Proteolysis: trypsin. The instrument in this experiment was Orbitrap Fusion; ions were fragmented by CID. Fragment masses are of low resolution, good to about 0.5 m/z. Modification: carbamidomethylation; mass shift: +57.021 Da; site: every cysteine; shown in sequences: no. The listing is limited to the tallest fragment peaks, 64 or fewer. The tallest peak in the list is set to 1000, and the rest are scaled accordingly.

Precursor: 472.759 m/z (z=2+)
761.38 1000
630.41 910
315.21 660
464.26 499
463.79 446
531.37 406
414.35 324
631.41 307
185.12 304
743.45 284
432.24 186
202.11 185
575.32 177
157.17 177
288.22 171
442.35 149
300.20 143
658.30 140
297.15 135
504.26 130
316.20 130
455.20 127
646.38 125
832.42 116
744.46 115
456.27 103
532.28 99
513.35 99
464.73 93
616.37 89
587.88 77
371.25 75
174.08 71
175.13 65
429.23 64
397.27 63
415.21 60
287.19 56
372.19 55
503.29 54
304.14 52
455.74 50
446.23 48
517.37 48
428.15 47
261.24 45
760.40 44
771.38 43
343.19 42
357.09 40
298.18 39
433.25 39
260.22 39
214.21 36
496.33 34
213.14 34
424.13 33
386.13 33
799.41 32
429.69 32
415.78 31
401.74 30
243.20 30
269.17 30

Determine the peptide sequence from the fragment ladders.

The neutral mass is 943.503 Da for the 2+ precursor at m/z 472.759.

y-ion series, C-terminus onward, starting at 19.018 (water plus a proton):
y1 175.13: +156.11 = R
y2 304.14: +129.01 = E
y3 432.24: +128.10 = K/Q
y4 531.37: +99.13 = V
y5 630.41: +99.04 = V
y6 743.45: +113.04 = L/I
Gap between the last y ion and the whole peptide (MH+): 201.06 = a gap, perhaps N + S

b series, reading in from the N-terminus, initial value a proton (1.007):
b2 202.11: +201.10 = a gap, perhaps N + S
b3 315.21: +113.10 = L/I
b4 414.35: +99.14 = V
b5 513.35: +99.00 = V
Gap between the last b ion and the whole peptide (MH+, less water): 413.15 = a stretch that the mass alone does not identify

Partial sequence: (201.10 Da)LVV(K/Q)ER. L is written for L/I.

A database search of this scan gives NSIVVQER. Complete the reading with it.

NS weighs 201.075, for the gap of 201.10.
Whole peptide: calculated 943.509 Da, measured 943.503.

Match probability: 99%
Ion assignments:
  175.13 y(1)
  304.14 y(2)
  432.24 y(3)
  531.37 y(4)
  630.41 y(5)
  743.45 y(6)
  415.78 y(7)++
  202.11 b(2)
  315.21 b(3)
  414.35 b(4)
  513.35 b(5)
  157.17 y(1)-H2O
  185.12 b(2)-NH3
  297.15 b(3)-H2O
  397.27 b(4)-NH3
  496.33 b(5)-NH3
  174.08 a(2)
  463.79 precursor-H2O++
  433.25 y(3) isotope
  532.28 y(4) isotope
  631.41 y(5) isotope
  744.46 y(6) isotope